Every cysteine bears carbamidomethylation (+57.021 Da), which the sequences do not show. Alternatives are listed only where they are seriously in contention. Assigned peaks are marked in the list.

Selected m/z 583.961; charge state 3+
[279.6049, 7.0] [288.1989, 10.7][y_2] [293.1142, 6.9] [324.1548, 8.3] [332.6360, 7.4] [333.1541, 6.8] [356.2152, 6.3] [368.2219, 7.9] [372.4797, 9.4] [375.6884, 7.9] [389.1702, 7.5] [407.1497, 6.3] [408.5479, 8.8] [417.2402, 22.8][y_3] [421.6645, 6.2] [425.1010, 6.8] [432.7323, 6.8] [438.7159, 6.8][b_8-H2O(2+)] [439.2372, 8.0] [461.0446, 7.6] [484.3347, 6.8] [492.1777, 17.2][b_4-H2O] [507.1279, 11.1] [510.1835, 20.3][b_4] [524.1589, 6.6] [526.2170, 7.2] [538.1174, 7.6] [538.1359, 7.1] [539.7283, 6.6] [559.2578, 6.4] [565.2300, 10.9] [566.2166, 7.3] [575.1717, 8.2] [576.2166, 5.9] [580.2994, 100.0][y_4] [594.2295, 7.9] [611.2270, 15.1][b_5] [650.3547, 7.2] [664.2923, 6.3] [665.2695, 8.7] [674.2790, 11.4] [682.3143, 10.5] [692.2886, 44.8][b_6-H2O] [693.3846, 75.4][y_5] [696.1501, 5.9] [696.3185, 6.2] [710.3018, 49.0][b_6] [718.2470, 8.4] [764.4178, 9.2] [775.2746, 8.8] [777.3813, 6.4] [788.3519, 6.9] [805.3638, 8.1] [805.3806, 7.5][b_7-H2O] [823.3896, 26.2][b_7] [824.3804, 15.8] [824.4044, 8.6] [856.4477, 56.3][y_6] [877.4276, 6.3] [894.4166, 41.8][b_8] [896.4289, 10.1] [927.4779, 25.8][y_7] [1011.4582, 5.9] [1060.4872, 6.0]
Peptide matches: {"EDQHTVLAYLYEIR": "confident, 99%"}
Modifications: none
Elemental formula: C79H120N20O25
Intensity explained: 58%
Cleavages seen: 9 of 13
Measured neutral mass: 1748.861 Da

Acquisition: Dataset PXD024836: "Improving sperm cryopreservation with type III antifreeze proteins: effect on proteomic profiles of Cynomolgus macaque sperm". Conditions of this sample: organism: Macaca fascicularis; material: sperm. Enzymatic digestion was performed using trypsin. MS/MS acquired on timsTOF Pro.